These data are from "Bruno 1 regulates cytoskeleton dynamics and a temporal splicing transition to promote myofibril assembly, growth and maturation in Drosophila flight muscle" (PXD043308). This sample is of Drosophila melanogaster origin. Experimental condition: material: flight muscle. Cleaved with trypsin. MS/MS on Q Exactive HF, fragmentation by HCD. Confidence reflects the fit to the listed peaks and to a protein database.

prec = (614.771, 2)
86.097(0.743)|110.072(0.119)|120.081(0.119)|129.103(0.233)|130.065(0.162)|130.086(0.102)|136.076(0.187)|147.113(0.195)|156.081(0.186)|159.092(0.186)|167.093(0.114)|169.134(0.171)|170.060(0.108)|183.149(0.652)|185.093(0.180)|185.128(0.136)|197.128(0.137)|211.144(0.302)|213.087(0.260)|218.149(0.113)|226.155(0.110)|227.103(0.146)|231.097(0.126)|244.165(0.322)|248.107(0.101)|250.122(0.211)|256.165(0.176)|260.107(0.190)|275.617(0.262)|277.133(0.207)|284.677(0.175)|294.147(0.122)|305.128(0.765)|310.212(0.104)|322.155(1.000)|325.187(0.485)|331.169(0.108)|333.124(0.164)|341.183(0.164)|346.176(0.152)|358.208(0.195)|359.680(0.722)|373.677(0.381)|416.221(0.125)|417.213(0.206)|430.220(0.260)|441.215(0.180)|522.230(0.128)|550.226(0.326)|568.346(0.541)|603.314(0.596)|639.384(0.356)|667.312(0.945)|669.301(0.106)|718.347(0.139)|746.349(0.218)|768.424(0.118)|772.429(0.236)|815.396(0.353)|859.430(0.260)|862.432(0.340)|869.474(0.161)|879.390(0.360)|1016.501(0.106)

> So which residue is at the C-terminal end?
Lysine, K.

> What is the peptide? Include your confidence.
WYPDPEFM(ox)K
Confidence: very strong
Not ruled out: none

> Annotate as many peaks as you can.
147.113 y1, 294.147 y2, 441.215 y3, 667.312 y5, 879.390 y7, 129.103 y1-H2O, 130.086 y1-NH3, 603.314 y5-CH4SO, 815.396 y7-CH4SO, 322.155 a2, 120.081 imm F, 136.076 imm Y, 159.092 imm W